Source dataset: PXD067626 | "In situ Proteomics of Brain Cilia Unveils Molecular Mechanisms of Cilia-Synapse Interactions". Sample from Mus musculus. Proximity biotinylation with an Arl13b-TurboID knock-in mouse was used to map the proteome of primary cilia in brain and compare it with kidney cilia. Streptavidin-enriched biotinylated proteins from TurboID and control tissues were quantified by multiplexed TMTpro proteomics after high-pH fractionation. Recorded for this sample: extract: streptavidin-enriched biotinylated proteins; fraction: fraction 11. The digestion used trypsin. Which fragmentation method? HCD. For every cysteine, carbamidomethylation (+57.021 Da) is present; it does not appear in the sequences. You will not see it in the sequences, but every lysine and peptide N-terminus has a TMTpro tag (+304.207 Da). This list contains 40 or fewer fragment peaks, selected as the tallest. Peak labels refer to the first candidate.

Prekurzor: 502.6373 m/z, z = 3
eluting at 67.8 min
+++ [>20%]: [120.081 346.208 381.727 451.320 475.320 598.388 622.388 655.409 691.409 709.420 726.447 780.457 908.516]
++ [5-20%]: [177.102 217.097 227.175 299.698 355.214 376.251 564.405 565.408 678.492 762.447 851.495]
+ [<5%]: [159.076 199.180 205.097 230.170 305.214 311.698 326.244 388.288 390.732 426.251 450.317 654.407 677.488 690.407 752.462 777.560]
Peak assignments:
451.32 → y1+ +K
598.39 → y2+ +F
299.70 → y2++
655.41 → y3+ +G
726.45 → y4+ +A
376.25 → b1+ +A
475.32 → b2+ +V
622.39 → b3+ +F
709.42 → b4+ +S
780.46 → b5+ +A
851.50 → b6+ +A
908.52 → b7+ +G
355.21 → y4-NH3++
390.73 → y5-NH3++
691.41 → b4-H2O+
762.45 → b5-H2O+
752.46 → a5+
159.08 → internal SA
177.10 → internal GF-CO
205.10 → internal GF
120.08 → immonium F
305.21 → whole tag
Best hit: AVFSAAGFK
Confidence: 99%
Elemental formula: C59[13C]14H114N12[15N]4O17
Precursor error: +0.1 ppm
Backbone bonds with an ion: 8 of 8
Source protein: Aspartate aminotransferase, cytoplasmic (Got1, P05201)
Residues: 146-154
Neutral mass: 1504.890 Da